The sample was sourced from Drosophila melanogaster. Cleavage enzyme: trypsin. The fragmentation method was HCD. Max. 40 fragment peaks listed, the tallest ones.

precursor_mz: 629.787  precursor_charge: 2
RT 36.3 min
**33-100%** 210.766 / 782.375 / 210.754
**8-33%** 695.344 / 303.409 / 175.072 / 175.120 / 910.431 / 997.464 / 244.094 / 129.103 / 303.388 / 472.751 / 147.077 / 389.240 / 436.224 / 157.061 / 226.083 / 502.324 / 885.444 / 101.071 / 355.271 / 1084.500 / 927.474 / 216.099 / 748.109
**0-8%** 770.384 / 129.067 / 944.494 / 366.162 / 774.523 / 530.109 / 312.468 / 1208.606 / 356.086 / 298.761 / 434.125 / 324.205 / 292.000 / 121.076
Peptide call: SSSSQSSTAGTMK
Match confidence: very strong, 99%
Elemental formula: C47H83N15O23S
Matched intensity: 36%
Bond coverage: 6 of 12
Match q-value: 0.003
Protein: Dehydrogenase/reductase 4 (Dhrs4, Q9VRJ4)
Termini: one end was not made by the enzyme
Order not fixed by the main ion series: S7-A9, G10-K13
Annotation: y4 (436.224), y7 (695.344), y8 (782.375), y9 (910.431), y10 (997.464), y11 (1084.500), b2 (175.072), y1-18 (129.103), b2-18 (157.061), b3-18 (244.094), a2 (147.077), imm. Q (101.071)